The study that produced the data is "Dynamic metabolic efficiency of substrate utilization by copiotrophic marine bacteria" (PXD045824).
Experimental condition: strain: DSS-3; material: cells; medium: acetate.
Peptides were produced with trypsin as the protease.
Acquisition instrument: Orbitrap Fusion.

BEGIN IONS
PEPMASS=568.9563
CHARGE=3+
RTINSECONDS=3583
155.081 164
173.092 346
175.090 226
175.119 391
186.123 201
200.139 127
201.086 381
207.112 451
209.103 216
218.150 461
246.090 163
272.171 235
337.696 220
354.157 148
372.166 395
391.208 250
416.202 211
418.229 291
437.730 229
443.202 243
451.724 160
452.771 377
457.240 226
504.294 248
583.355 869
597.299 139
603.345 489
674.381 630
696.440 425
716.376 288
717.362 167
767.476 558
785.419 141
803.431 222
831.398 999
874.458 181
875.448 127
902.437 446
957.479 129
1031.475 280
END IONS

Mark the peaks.
218.15 -> y2 +AK, 418.23 -> y4 +AE, 603.35 -> y6 +GK, 674.38 -> y7 +A, 337.70 -> y7(2+), 803.43 -> y8 +E, 874.46 -> y9 +A, 437.73 -> y9(2+), 391.21 -> b3 +SFR, 504.29 -> b4 +L, 716.38 -> b6 +PD, 831.40 -> b7 +D, 416.20 -> b7(2+), 902.44 -> b8 +A, 451.72 -> b8(2+), 1031.48 -> b9 +E, 200.14 -> y2-H2O, 785.42 -> y8-H2O, 443.20 -> b8-NH3(2+), 207.11 -> a2, 173.09 -> int. AE-CO, 186.12 -> int. GK, 201.09 -> int. AE

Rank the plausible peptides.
{"SFRLPDDAEAGKAEAK": "99%"}